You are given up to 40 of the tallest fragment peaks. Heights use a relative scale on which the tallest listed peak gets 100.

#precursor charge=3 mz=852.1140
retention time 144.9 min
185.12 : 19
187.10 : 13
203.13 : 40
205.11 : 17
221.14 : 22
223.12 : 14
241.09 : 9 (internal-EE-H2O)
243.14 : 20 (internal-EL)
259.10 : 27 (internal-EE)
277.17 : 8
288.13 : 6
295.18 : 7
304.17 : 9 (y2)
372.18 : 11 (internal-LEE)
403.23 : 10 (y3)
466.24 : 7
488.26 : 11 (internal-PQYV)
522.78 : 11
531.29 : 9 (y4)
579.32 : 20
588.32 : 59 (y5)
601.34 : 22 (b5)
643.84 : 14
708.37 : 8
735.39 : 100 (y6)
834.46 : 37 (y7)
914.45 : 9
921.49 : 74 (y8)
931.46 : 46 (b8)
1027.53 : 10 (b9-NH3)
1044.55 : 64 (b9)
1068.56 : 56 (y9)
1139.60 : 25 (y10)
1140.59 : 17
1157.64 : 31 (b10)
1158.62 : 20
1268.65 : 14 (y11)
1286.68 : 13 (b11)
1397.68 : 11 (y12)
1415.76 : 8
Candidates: {"LPQYVSNELLEEAFSVFGQVER": "high"}
Mods: none; Elemental formula: C116H176N28O37; Precursor mass error: +17.6 ppm; Protein: Non-POU domain-containing octamer-binding protein (NONO, Q15233); Residues: 155-176; Specificity: one end was not made by the enzyme; Order not shown by the fragments: L1-V5, S6-E8, E21-R22

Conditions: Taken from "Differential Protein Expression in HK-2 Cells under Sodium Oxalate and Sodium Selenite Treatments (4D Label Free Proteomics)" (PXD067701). The sample is from Homo sapiens. Cleaved with trypsin. Precursors were fragmented using HCD; instrument: Q Exactive.